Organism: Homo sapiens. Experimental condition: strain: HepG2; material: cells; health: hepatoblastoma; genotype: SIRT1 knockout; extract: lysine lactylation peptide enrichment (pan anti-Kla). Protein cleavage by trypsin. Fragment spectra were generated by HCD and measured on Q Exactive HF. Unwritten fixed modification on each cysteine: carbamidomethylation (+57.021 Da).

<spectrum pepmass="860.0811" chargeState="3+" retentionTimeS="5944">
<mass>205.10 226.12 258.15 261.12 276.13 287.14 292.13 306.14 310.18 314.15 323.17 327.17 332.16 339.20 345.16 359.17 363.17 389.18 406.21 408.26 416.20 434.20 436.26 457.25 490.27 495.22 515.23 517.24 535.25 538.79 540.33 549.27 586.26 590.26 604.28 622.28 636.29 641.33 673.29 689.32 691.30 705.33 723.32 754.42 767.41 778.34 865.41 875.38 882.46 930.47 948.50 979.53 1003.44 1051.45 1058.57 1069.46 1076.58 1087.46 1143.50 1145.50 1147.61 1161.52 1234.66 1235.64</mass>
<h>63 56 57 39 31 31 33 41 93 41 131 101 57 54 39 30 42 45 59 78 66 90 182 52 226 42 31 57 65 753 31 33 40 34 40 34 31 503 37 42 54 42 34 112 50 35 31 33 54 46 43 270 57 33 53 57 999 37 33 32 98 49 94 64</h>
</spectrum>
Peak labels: internal FG (205.10); internal PQ (226.12); internal GK[Lactyl] (258.15); internal AFG (276.13); internal SGF (292.13); b3 (306.14); y2 (310.18); internal PSF-18 (314.15); internal PPQ (323.17); internal PSF (332.16); internal PQL (339.20); b4-18 (345.16); b4 (363.17); a5 (406.21); b5-18 (416.20); b5 (434.20); internal PPQL (436.26); y3 (457.25); y8^2 (490.27); internal PSFY (495.22); b6-18 (517.24); b6 (535.25); y9^2 (538.79); b7-18 (604.28); b7 (622.28); y5 (641.33); b8-18 (691.30); y6 (754.42); b9-18 (778.34); y7 (882.46); y8 (979.53); y9-18 (1058.57); b12-18 (1069.46); y9 (1076.58); b12 (1087.46); y10 (1147.61); y11 (1234.66)
Putative peptide: SAFGATSSSSGFGK[Lactyl]SAPPQLPSFYK
Match probability: 90%
PTMs: lactylation on K14
Formula: C117H172N28O38
Theoretical neutral mass: 2577.2387 Da
Precursor error: -6.7 ppm
Bonds covered: 15 of 24
Protein: ATP-dependent RNA helicase DDX42 (DDX42, Q86XP3)
Protein's organism: Homo sapiens
Precursor neutral mass: 2577.221 Da